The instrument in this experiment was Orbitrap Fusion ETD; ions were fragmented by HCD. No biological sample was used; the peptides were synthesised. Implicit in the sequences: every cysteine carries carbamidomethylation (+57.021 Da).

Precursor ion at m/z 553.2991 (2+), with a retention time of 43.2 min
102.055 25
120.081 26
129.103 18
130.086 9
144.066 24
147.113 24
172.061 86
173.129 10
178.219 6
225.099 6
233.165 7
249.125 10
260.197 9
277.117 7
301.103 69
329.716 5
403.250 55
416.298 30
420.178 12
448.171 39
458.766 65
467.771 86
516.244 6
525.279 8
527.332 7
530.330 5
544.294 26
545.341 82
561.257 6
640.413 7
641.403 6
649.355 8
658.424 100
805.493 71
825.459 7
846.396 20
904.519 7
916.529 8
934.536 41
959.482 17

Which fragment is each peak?
* 102.055 = imm. E
* 120.081 = imm. F
* 129.103 = y(1)-H2O
* 130.086 = y(1)-NH3
* 144.066 = a(1)
* 147.113 = y(1)
* 172.061 = b(1)
* 249.125 = int(EF-CO)
* 260.197 = y(2)
* 277.117 = int(EF)
* 301.103 = b(2)
* 329.716 = y(5)++
* 403.250 = y(6)++
* 416.298 = y(3)
* 420.178 = a(3)
* 448.171 = b(3)
* 458.766 = y(7)-H2O++
* 467.771 = y(7)++
* 527.332 = y(4)-H2O
* 544.294 = precursor-H2O++
* 545.341 = y(4)
* 561.257 = b(4)
* 640.413 = y(5)-H2O
* 641.403 = y(5)-NH3
* 658.424 = y(5)
* 805.493 = y(6)
* 846.396 = b(6)
* 916.529 = y(7)-H2O
* 934.536 = y(7)
* 959.482 = b(7)

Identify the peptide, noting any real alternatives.
1) (ac)-EEFIERIK (confidence 90%)